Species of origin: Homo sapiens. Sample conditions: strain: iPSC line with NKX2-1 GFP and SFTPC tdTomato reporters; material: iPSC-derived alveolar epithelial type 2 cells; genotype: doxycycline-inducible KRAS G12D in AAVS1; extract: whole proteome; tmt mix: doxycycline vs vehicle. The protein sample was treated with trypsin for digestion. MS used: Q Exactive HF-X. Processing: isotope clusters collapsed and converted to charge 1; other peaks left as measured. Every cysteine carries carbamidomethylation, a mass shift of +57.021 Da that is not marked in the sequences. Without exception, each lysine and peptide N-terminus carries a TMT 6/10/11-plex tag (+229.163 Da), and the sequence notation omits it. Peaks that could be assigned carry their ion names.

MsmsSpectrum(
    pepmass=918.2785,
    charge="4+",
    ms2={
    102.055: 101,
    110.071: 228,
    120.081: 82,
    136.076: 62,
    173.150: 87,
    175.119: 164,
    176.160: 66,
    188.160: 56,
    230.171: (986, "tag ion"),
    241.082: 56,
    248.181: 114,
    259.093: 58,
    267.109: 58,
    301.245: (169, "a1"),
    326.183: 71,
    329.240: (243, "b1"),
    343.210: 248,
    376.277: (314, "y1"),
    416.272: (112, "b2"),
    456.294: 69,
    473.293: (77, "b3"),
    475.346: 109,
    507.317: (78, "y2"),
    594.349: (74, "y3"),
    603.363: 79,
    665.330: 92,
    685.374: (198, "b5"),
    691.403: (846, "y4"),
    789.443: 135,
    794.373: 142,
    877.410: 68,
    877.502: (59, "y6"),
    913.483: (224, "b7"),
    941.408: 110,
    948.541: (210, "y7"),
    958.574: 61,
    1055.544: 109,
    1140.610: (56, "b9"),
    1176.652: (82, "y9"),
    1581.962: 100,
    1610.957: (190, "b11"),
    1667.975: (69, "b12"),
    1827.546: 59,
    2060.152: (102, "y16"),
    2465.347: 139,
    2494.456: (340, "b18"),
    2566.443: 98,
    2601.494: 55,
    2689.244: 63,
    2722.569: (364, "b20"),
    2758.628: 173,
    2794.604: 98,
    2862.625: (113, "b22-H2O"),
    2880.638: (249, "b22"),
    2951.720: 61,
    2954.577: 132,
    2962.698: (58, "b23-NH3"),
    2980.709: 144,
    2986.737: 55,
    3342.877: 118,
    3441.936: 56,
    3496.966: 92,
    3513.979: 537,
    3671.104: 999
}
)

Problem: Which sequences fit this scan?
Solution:
#1 VSGPDLDLNLKGPSLKGDLDASVPSMK (99%)